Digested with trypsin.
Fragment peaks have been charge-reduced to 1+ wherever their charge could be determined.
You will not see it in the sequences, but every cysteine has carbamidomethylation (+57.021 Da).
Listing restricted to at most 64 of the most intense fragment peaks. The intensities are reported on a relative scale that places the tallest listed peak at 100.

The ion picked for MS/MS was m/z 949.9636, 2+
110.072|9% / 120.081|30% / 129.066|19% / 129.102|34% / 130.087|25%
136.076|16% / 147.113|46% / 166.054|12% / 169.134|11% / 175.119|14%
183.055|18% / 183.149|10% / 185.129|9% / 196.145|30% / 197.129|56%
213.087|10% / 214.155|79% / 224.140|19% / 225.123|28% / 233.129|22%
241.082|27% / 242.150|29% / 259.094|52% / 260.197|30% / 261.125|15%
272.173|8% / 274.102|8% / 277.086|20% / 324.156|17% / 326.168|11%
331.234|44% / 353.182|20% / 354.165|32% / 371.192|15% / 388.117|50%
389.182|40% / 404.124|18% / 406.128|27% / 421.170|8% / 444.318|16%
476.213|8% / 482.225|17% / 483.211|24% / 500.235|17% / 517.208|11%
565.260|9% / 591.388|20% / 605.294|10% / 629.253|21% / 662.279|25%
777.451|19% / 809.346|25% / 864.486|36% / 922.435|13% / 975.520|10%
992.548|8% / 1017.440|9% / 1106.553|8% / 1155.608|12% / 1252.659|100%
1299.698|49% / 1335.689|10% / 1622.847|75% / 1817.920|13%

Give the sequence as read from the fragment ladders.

The 2+ precursor at m/z 949.9636 corresponds to a neutral mass of 1897.913 Da.

Reading the y ions from the C-terminus, with water plus a proton (19.018) as the start:
y1 147.113: +128.095 = K
y2 260.197: +113.084 = L/I
y3 331.234: +71.037 = A
y4 444.318: +113.084 = L/I
y5 591.388: +147.070 = F
y? 777.451: +186.063 = a gap that fits W, or A + D, or E + G (order open)
y? 864.486: +87.035 = S
y? 992.548: +128.062 = Q
y? 1155.608: +163.060 = Y
y? 1252.659: +97.051 = P
From the last y ion to the whole peptide (MH+): 646.26 = a stretch of undetermined residues

Series: b; read from: N-terminus; start: a proton (1.007):
b2 242.150: +241.143 = a gap that fits L/I + Q (order open)
b3 371.192: +129.042 = E
b4 500.235: +129.043 = E

Given the precursor mass, the b ion at 500.235 and the y ion at 1252.659 break bonds that are 147.03 apart: M(+15.99)

Putting the steps together: (241.143 Da)EEM(+15.99)PYQS(186.063 Da)FLALK. This is not a full sequence. Each L may be isoleucine.

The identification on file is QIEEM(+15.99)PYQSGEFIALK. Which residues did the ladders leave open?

241.143: QI, 241.143 by calculation
186.063: GE, 186.064 by calculation
The whole peptide comes to 1897.913 Da, against 1897.913 measured.

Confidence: very strong
Interpreted peaks:
imm(F) 120.081
y1-H2O 129.102
y1-NH3 130.087
imm(Y) 136.076
y1 147.113
internal-IA 185.129
a2 214.155
b2-H2O 224.140
b2-NH3 225.123
internal-PY-CO 233.129
internal-EE-H2O 241.082
b2 242.150
internal-EE 259.094
y2 260.197
internal-PY 261.125
internal-SGE 274.102
internal-EM(+15.99) 277.086
y3 331.234
b3-H2O 353.182
b3-NH3 354.165
b3 371.192
internal-EEM(+15.99)-H2O 388.117
internal-PYQ 389.182
internal-EEM(+15.99) 406.128
internal-SGEF 421.170
y4 444.318
internal-PYQS 476.213
b4-H2O 482.225
b4-NH3 483.211
b4 500.235
y5 591.388
internal-PYQSGE 662.279
y7 777.451
y8 864.486
y9-NH3 975.520
y9 992.548
b8-H2O 1017.440
y10 1155.608
y11 1252.659
y12-CH4SO 1335.689